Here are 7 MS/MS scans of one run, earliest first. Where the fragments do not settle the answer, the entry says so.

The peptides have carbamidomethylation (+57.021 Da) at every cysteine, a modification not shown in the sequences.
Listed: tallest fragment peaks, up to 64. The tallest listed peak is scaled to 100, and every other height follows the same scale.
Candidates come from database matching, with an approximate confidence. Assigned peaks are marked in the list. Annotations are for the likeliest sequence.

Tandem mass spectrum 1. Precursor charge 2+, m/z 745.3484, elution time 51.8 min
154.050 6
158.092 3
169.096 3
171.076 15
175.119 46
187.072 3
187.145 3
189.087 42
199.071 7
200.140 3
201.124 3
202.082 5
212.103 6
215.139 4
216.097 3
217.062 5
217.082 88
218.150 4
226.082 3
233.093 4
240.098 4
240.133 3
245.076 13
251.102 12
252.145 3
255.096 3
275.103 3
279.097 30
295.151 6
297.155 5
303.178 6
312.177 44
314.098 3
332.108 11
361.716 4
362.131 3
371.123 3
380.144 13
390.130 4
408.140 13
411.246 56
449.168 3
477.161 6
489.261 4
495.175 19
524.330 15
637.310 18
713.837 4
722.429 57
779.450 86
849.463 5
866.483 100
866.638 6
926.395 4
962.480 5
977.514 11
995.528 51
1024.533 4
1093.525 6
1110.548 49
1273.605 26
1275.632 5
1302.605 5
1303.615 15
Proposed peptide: not identified

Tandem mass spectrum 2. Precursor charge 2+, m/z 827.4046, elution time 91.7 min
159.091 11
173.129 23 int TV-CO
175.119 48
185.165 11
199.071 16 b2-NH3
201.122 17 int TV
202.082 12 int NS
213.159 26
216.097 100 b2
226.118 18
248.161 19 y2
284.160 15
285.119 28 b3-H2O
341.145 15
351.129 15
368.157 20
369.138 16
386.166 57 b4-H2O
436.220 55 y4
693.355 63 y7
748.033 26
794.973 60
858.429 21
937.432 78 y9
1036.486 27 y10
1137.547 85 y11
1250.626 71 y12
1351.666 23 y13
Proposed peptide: TNSTLTVEDSGIGMTK
How sure: moderate
Also possible: none in contention

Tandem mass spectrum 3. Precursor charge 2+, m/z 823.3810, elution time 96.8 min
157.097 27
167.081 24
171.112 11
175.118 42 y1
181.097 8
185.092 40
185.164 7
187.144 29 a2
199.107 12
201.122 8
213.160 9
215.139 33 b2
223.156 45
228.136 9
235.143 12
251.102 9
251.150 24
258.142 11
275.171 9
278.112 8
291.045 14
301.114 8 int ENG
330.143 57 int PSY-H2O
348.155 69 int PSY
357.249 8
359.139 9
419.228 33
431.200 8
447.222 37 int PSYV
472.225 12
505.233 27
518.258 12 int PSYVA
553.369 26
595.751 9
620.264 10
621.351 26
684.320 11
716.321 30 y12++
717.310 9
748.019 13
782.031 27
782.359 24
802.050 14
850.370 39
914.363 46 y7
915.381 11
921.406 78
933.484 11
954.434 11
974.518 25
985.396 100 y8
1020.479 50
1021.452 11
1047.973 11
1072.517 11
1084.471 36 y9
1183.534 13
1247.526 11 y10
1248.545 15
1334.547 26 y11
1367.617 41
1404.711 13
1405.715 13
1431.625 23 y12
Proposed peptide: ITPSYVAFM(diox)ENGER
How sure: high
Also possible: none in contention

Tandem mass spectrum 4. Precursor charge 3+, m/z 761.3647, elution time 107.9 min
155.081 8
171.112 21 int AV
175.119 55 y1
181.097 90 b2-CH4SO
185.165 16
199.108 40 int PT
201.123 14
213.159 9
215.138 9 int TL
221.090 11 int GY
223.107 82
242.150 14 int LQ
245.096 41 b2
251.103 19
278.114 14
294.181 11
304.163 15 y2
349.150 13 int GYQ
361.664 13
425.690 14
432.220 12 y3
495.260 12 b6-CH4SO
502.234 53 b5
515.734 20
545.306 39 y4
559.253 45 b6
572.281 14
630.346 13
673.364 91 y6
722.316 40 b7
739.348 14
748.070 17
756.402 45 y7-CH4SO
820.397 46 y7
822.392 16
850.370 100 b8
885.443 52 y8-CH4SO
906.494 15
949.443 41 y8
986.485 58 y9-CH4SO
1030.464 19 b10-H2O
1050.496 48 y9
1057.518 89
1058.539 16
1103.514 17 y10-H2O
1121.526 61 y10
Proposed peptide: M(ox)PSAVGYQPTLATEM(ox)GALQER
How sure: moderate
Also possible: MP(ox)SAVGYQPTLATEM(ox)GALQER (very low)
The fragments leave the site open.

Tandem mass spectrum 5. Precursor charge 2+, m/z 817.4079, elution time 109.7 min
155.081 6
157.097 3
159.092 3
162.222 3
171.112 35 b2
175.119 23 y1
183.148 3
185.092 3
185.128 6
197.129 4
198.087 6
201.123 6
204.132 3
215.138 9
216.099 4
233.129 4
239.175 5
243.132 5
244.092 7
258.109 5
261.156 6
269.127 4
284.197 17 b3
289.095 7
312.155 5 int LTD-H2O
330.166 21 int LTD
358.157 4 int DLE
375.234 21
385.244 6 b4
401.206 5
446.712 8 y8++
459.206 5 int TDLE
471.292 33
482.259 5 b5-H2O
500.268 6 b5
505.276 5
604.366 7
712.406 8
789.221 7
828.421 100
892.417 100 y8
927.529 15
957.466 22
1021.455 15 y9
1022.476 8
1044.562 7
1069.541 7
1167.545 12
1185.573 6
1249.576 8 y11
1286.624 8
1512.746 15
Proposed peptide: AVLTDLEPGTM(diox)DAIR
How sure: high
Also possible: none in contention

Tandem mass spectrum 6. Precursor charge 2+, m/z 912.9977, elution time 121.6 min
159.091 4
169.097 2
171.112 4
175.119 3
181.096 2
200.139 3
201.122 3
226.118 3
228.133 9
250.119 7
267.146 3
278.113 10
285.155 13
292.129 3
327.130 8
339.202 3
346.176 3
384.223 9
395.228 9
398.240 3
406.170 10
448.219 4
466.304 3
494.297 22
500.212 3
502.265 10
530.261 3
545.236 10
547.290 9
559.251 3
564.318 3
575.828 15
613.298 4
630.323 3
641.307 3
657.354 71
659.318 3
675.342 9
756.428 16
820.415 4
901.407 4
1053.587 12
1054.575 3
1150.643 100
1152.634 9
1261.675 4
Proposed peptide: none found

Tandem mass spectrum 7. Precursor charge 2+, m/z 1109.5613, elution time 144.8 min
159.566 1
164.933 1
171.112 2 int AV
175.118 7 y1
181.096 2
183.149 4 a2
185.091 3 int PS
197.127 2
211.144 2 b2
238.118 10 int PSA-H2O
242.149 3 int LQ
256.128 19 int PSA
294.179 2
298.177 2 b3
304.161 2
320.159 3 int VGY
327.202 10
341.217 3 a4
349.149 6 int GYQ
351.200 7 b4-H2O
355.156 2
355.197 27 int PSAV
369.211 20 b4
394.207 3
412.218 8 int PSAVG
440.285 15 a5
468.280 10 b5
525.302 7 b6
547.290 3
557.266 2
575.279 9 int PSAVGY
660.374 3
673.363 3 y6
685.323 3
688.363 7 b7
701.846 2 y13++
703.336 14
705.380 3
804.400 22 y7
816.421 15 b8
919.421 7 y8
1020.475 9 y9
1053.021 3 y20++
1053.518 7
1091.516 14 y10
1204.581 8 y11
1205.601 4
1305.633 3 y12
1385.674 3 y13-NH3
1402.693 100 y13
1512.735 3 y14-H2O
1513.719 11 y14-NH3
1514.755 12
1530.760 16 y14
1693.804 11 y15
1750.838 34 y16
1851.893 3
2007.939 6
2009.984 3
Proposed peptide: IPSAVGYQPTLATDMGGLQE(me)R
How sure: low
Also possible: none in contention

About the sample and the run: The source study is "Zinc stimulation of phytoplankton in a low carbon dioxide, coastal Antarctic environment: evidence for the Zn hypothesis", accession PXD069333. Cleavage enzyme: trypsin. Instrument of acquisition: Orbitrap Fusion.